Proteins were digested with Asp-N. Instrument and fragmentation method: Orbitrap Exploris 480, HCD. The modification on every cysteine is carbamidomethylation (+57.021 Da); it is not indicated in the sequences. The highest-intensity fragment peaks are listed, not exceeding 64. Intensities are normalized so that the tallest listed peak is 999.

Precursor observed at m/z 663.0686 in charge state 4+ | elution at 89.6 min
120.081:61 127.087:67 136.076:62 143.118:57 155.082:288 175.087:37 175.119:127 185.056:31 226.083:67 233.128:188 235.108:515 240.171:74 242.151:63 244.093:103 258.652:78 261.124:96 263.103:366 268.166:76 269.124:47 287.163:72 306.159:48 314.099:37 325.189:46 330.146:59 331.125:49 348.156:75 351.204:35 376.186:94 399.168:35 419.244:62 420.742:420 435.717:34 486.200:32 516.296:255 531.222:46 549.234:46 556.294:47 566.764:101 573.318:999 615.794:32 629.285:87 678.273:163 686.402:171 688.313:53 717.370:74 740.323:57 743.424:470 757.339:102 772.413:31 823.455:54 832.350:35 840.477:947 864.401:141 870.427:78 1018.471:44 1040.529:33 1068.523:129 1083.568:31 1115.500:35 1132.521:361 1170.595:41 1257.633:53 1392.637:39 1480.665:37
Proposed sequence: DFLQGRM(+15.99)PGNPYSSNEPGIGPLMR, 0.99
Error: -0.8 ppm; Bonds covered: 17 of 23; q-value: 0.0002; Precursor neutral mass: 2648.245 Da; Residues whose order the peaks leave open: D1-F2, Q4-R6, P8-G9, P11-Y12, N15-E16
Annotated peaks:
120.081 61 imm F
127.087 67 int. PG-CO
136.076 62 imm Y
143.118 57 n/a
155.082 288 int. PG
175.087 37 n/a
175.119 127 y1+
185.056 31 n/a
226.083 67 int. NE-H2O
233.128 188 int. PY-CO
235.108 515 a2+
240.171 74 n/a
242.151 63 int. LQ
244.093 103 int. NE
258.652 78 y4++
261.124 96 int. PY
263.103 366 b2+
268.166 76 int. PGI
269.124 47 int. PGN
287.163 72 y5++
306.159 48 y2+
314.099 37 n/a
325.189 46 int. PGIG
330.146 59 int. PYS-H2O
331.125 49 int. SNE
348.156 75 int. PYS
351.204 35 n/a
376.186 94 b3+
399.168 35 n/a
419.244 62 y3+
420.742 420 y8++
435.717 34 n/a
486.200 32 n/a
516.296 255 y4+
531.222 46 n/a
549.234 46 int. PYSSN
556.294 47 y5-NH3+
566.764 101 b10++
573.318 999 y5+
615.794 32 n/a
629.285 87 n/a
678.273 163 int. PYSSNE
686.402 171 y6+
688.313 53 b12-NH3++
717.370 74 b6+
740.323 57 n/a
743.424 470 y7+
757.339 102 n/a
772.413 31 n/a
823.455 54 y8-NH3+
832.350 35 n/a
840.477 947 y8+
864.401 141 b7+
870.427 78 n/a
1018.471 44 b9+
1040.529 33 n/a
1068.523 129 b10-CH4SO+
1083.568 31 y10+
1115.500 35 b10-NH3+
1132.521 361 b10+
1170.595 41 y11+
1257.633 53 y12+
1392.637 39 b12+
1480.665 37 n/a